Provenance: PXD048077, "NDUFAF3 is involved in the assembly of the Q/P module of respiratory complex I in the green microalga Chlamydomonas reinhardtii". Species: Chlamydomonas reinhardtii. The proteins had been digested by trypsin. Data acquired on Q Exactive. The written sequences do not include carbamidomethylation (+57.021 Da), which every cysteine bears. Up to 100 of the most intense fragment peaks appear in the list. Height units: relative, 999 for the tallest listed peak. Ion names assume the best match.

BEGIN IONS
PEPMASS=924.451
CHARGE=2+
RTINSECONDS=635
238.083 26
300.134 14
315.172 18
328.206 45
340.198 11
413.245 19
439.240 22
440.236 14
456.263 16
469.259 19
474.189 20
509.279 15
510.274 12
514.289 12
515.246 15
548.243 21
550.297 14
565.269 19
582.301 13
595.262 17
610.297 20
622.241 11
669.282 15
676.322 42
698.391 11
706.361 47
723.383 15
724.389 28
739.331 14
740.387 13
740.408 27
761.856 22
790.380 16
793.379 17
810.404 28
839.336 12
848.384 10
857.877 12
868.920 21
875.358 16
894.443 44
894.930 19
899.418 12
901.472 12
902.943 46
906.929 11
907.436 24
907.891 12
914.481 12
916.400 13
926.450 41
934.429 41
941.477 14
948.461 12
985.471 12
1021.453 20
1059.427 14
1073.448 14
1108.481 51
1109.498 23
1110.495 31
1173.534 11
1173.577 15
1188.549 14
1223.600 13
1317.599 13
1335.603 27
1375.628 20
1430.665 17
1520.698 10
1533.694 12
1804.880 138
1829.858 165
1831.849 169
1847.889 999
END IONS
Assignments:
| m/z | ion |
|---|---|
| 1847.889 | precursor |
| 1108.481 | y11 |
| 676.322 | y6 |
| 934.429 | y9 |
| 810.404 | b8-NH3 |
| 740.408 | b7 |
| 1335.603 | y13 |
| 1021.453 | y10 |
| 610.297 | b6-NH3 |
| 1375.628 | y14-NH3 |
| 790.380 | y7 |
| 456.263 | b4 |
| 723.383 | b7-NH3 |
| 916.400 | y9-H2O |
| 1317.599 | y13-H2O |
| 914.481 | b9 |
| 1520.698 | y15 |
Proposed peptides:
1. LGR[Deamidated]QGNLSSSGNQEGSQK [40%]